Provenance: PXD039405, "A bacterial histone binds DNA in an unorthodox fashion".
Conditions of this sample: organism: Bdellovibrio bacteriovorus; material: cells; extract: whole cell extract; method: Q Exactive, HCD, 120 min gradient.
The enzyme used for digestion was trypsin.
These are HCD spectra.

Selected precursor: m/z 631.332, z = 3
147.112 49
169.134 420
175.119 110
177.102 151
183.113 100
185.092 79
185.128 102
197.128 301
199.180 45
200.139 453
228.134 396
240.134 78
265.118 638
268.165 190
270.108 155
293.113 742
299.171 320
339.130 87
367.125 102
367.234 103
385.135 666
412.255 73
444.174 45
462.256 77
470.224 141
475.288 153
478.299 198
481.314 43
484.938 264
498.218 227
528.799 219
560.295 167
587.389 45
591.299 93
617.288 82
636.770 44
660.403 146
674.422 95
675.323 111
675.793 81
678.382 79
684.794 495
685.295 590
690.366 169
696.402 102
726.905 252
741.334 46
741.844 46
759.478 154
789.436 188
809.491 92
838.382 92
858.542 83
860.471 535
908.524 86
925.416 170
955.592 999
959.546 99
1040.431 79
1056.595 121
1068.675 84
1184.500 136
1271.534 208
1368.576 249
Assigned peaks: y1 +K = 147.112, y5 = 475.288, y6 +K(+57.02) = 660.403, y7 +V = 759.478, y8 +V = 858.542, y9 +P = 955.592, y9++ = 478.299, y10 +I = 1068.675, y13++ +GDD = 678.382, y14++ +P = 726.905, y14+++ = 484.938, b2 +YE = 293.113, a2 = 265.118, internal-PGD = 270.108, internal-PGDD = 385.135, internal-PVVK(+57.02) = 481.314, internal-PGDDI = 498.218
Proposed peptide: YEFPGDDIPVVK(+57.02)GSALK
Match probability: 75%